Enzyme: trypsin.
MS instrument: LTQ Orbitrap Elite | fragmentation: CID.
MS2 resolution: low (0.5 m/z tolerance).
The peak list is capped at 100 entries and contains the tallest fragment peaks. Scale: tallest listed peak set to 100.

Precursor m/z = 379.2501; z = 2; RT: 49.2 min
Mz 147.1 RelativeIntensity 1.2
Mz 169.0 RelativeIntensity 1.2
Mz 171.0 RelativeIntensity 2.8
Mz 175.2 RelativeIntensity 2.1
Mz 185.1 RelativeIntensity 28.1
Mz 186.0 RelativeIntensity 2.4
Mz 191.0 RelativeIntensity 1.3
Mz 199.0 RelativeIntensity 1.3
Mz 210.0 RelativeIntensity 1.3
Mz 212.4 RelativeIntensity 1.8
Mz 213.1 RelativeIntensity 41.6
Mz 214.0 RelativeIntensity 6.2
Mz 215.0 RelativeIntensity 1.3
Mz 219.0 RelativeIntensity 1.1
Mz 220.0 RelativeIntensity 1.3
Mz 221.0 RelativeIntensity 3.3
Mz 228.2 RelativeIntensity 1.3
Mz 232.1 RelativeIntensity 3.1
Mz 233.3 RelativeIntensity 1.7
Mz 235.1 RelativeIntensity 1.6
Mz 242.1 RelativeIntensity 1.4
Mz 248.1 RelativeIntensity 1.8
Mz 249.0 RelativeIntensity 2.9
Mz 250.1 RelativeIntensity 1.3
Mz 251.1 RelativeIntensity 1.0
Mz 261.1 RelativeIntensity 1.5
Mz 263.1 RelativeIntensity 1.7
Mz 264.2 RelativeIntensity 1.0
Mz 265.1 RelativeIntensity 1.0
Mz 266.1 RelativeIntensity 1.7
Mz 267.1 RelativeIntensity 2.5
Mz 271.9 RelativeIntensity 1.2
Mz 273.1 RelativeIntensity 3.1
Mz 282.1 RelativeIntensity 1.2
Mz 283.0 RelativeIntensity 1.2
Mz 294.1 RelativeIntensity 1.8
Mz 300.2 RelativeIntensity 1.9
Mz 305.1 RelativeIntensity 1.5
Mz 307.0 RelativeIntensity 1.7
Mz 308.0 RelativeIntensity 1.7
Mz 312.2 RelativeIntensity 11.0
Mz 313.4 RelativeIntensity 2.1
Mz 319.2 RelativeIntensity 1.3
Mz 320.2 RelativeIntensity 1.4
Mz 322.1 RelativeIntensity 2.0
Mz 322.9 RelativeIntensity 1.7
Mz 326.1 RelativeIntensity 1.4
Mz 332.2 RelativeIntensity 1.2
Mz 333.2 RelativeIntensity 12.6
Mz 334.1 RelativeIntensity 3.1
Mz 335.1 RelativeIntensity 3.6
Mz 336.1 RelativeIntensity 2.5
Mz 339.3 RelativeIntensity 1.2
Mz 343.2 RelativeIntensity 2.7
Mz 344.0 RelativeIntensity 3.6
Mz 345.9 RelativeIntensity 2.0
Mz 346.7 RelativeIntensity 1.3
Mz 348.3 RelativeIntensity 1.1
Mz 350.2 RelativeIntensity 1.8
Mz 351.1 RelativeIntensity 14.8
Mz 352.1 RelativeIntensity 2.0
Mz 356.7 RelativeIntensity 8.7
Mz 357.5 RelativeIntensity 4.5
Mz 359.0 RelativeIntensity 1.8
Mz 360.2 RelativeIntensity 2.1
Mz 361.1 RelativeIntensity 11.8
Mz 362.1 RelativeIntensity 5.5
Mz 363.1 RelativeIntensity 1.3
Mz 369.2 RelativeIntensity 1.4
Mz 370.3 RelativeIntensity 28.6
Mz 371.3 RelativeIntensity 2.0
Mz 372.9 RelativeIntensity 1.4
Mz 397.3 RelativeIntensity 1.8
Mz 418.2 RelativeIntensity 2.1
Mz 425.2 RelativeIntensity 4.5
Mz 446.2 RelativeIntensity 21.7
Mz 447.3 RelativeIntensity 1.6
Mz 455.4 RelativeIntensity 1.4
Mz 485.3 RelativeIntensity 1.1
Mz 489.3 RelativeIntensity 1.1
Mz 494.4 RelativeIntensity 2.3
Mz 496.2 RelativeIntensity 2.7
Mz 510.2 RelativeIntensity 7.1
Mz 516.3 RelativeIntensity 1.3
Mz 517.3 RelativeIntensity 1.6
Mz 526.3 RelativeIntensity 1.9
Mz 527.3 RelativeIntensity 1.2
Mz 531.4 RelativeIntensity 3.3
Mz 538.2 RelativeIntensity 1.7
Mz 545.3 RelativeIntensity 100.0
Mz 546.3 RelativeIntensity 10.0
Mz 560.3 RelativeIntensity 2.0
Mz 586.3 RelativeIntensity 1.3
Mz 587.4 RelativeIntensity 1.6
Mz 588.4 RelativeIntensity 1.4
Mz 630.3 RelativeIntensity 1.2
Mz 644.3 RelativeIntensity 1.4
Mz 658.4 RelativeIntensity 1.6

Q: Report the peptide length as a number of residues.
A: Number of residues: 7.

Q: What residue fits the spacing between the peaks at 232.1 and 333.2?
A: The gap is 101.1, which matches threonine (T), residue mass 101.0.

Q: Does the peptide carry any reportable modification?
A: No, none to report.

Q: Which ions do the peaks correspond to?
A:
- y2, 232.1
- y3, 333.2
- y4, 446.2
- y5, 545.3
- y5^2, 273.1
- b2, 213.1
- b3, 312.2
- a2, 185.1
- parent-H2O^2, 370.3
- y4 13C, 447.3
- y5 13C, 546.3

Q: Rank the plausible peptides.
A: VIVLTGR
Confidence: almost certain
Competing matches: n/a

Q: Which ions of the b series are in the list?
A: b2 and b3.

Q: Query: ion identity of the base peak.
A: The peak at m/z 545.3 belongs to y5, i.e. the last 5 residues (VLTGR), charge 1+.

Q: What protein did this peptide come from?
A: Enoyl-CoA hydratase (HNR31_001945, A0A7V9Z6W1), residues 52 to 58.